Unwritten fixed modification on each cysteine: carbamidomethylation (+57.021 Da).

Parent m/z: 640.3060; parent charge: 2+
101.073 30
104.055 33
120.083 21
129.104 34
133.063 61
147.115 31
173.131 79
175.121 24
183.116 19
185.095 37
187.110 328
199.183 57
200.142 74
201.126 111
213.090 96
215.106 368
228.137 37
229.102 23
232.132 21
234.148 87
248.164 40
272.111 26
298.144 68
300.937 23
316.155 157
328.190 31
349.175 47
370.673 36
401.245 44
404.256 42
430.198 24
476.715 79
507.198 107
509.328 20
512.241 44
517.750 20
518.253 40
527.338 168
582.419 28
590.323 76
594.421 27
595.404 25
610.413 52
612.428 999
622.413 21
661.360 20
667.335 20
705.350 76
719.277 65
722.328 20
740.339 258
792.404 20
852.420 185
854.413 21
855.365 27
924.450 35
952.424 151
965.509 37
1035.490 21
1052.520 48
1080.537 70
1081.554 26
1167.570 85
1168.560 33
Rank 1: DVLPDPMYN[Deamidated]SK
Estimated probability: 99%
Mods: deamidation on N9; Molecular formula: C56H86N12O20S; Calculated monoisotopic mass: 1278.5802 Da; Precursor mass error: +13.5 ppm; Matched intensity: 35%; Cleavages seen: 8 of 10; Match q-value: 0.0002; Observed mass: 1278.597 Da; Residues whose order the peaks leave open: D1-V2, P6-M7
Interpreted peaks:
104.06 imm M
129.10 y1-18
147.12 y1
187.11 a2
215.11 b2
234.15 y2
328.19 b3
349.18 y3
370.67 y6^2
476.72 y8^2
507.20 DPMY internal
512.24 y4
719.28 PDPMYN[Deamidated] internal
722.33 y6-18
740.34 y6
855.37 y7
952.42 y8

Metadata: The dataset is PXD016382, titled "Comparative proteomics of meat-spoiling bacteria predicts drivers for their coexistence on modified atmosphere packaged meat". Conditions of this sample: material: bacterial cells; medium: meat simulation medium; time: exponential growth phase. Proteins were digested with trypsin. The measurements used Q Exactive HF-X as the mass spectrometer and HCD for fragmentation.